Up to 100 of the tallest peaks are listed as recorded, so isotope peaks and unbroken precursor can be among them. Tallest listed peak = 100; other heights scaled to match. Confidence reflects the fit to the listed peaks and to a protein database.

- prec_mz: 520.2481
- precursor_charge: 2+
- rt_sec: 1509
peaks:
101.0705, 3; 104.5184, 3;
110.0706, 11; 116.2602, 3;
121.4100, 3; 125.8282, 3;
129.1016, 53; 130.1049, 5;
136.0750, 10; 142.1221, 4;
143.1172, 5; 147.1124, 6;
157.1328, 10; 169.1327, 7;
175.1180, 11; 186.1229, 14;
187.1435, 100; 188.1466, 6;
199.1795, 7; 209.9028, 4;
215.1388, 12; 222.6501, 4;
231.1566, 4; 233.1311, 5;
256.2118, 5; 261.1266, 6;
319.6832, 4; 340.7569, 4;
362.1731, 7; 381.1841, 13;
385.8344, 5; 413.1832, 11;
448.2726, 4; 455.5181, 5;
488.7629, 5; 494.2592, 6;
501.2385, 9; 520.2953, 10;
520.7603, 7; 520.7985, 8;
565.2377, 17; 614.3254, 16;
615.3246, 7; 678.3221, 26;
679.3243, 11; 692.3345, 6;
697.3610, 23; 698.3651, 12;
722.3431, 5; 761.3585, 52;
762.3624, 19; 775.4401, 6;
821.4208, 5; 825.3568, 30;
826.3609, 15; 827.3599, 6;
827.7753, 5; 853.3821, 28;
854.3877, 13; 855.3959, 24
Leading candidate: TIM[Oxidation]LNM[Oxidation]ER (strong, 95%)
Modifications: oxidation on M3 and oxidation on M6
Calculated mass: 1038.4838 Da
Error: -2.1 ppm
Intensity explained: 51%
Cleavages seen: 4 of 7
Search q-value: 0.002
Observed mass: 1038.482 Da
Labelled peaks:
a_2 187.1435
y_6-CH4SO 761.3585
y_6 825.3568
y_5 678.3221
y_6-CH4SO+i 762.3624
y_4 565.2377
y_5-CH4SO 614.3254
y_6+i 826.3609
y_6-CH4SO^2 381.1841
b_2 215.1388
y_6^2 413.1832
y_1 175.1180
y_5+i 679.3243
y_4-CH4SO 501.2385
y_5-CH4SO+i 615.3246
b_3 362.1731
a_2+i 188.1466
y_6+2i 827.3599

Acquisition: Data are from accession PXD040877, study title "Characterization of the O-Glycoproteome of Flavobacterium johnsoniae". Sample source (organism): Flavobacterium johnsoniae UW101. The sample: strain: UW101; extract: SDS-PAGE gel bands, trypsin digest. Digestion protease: trypsin. Instrument | Orbitrap Fusion Lumos.